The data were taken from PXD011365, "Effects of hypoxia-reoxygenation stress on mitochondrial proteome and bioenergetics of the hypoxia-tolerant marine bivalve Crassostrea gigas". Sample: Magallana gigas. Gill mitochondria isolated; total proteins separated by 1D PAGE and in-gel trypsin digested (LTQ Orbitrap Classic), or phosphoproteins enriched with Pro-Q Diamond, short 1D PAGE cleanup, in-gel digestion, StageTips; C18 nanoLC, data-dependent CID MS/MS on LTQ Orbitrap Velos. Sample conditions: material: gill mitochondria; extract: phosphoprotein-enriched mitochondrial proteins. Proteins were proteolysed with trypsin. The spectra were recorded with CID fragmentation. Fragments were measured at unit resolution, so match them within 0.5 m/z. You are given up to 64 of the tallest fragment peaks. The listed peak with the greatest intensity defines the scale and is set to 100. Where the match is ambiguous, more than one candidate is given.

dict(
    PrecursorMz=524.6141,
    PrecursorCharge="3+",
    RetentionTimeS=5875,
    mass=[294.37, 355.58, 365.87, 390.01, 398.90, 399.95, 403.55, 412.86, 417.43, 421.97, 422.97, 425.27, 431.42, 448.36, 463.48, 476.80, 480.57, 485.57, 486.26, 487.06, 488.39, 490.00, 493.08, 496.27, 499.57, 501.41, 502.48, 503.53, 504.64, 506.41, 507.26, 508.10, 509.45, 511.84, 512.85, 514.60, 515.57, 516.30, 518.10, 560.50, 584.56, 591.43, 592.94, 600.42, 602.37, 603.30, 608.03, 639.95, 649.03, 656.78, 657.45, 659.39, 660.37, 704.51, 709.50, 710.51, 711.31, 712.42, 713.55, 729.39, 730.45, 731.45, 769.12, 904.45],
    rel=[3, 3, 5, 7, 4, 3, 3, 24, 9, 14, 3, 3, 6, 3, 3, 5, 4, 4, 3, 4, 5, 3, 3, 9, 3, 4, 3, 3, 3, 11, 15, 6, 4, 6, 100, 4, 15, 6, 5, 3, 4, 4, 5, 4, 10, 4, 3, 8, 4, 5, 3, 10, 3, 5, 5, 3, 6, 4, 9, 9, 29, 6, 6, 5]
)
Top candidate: QEELAGTIQNDILK
Certainty: confident, 99%
Theoretical neutral mass: 1570.8203 Da | Error: +0.1 ppm | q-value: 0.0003
Peak assignments: 412.86 -> b8-H2O^2+ | 421.97 -> b8^2+ | 488.39 -> y4 | 602.37 -> y5 | 603.30 -> y5 isotope | 713.55 -> b13^2+ or y13-H2O^2+ | 729.39 -> b7 | 730.45 -> y6 | 731.45 -> y6 isotope